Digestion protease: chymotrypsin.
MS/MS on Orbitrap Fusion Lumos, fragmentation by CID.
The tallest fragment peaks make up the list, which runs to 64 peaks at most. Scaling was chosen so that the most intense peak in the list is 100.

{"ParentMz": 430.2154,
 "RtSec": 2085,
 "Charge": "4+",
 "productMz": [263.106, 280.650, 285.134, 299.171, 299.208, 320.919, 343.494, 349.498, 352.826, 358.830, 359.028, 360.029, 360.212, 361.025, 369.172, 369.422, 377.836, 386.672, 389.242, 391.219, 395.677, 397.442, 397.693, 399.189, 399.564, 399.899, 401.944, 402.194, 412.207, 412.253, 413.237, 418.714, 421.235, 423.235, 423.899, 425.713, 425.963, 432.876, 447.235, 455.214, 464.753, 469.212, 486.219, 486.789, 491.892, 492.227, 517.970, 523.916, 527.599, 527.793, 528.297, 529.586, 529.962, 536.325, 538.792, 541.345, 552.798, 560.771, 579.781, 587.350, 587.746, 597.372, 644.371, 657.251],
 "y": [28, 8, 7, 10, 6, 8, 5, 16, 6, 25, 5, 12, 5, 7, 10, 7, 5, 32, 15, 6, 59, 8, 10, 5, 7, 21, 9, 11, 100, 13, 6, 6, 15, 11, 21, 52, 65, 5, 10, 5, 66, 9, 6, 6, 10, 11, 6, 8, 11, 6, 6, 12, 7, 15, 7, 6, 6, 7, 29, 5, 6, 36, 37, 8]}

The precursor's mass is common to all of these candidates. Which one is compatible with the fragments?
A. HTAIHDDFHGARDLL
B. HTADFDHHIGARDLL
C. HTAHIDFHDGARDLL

HTAIHDDFHGARDLL, labeled A. Compare the matched b and y ions: 15 for A, 8 for B and 10 for C.

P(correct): 0.99
Fragment assignments: 280.65 b5^2, 285.13 internal FH, 358.83 b9^3, 360.21 y3, 377.84 b10^3, 386.67 b7-H2O^2, 391.22 y7^2, 395.68 b7^2, 423.24 b4, 425.71 precursor-H2O^4, 425.96 precursor-NH3^4, 464.75 y8^2, 469.21 b8^2, 491.89 b13^3, 492.23 b13^3+i, 527.60 y14^3, 529.59 b14^3, 579.78 y10^2, 587.35 y5, 644.37 y6